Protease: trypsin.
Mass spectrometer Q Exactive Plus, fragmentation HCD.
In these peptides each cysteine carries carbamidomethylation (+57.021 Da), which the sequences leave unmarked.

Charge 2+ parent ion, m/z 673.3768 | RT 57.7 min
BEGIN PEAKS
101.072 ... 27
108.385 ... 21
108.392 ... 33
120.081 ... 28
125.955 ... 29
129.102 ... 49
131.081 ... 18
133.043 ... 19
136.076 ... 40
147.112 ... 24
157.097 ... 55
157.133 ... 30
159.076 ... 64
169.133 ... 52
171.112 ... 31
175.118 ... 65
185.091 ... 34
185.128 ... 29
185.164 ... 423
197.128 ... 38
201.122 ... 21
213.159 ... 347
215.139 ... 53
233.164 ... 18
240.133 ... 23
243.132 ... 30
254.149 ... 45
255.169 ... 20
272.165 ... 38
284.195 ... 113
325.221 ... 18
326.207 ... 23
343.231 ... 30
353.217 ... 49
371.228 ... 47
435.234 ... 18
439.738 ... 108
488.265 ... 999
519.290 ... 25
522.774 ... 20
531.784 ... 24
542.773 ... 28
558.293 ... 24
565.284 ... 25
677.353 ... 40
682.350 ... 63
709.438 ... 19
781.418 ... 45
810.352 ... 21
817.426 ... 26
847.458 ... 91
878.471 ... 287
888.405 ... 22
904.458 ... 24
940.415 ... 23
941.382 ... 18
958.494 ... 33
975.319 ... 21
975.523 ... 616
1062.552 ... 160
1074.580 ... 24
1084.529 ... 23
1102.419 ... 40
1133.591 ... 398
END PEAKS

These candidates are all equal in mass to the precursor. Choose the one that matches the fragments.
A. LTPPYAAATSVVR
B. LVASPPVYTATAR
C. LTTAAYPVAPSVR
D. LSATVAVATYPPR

B; LVASPPVYTATAR.

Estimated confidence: 0.99
Fragment matches: 131.081 = int. AS-CO; 136.076 = Y immonium; 157.097 = int. SP-CO; 159.076 = int. AS; 169.133 = int. PV-CO; 171.112 = int. VA; 175.118 = y1; 185.091 = int. SP; 185.164 = a2; 197.128 = int. PV; 213.159 = b2; 284.195 = b3; 343.231 = a4; 353.217 = b4-H2O; 371.228 = b4; 439.738 = y8(2+); 488.265 = y9(2+); 519.290 = y5; 522.774 = y10-H2O(2+); 531.784 = y10(2+); 558.293 = y11-H2O(2+); 682.350 = y6; 781.418 = y7; 878.471 = y8; 958.494 = y9-NH3; 975.523 = y9; 1062.552 = y10; 1133.591 = y11